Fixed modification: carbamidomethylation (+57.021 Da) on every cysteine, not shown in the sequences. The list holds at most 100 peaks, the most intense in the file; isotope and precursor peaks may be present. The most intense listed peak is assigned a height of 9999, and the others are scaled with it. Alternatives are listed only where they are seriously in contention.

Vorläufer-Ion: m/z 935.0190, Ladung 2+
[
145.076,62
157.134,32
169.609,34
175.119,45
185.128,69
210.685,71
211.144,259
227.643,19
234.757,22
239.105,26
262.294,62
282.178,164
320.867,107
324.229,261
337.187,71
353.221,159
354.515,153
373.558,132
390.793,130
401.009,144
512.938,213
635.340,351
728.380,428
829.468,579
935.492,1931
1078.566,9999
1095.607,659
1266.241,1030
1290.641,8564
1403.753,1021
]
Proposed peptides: {"ALAPILPDPAQFPYTVR": "fairly confident, 90%"}
Modified residues: none
Elemental formula: C89H137N21O23
Bond coverage: 7 of 16
Residues the ladder does not order: A1-L2, A3-P4, P7-D8, P9-F12, P13-V16
Peak annotations: 157.134 (a2), 175.119 (y1), 185.128 (b2), 211.144 (internal-PI), 282.178 (internal-LAP), 324.229 (internal-PIL), 353.221 (b4), 635.340 (y5), 1078.566 (y9), 1290.641 (y11), 1403.753 (y12)

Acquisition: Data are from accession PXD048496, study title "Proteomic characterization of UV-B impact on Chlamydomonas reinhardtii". The sample was taken from Chlamydomonas reinhardtii. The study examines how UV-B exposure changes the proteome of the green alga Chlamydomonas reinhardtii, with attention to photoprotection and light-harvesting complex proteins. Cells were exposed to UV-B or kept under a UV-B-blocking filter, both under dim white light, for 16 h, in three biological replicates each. The sample: material: cells, membrane-enriched pellet; treatment: UV-B; time: 16 h; medium: High Salt Medium. Peptides were generated by digestion with trypsin. The peptides were measured on Q Exactive HF.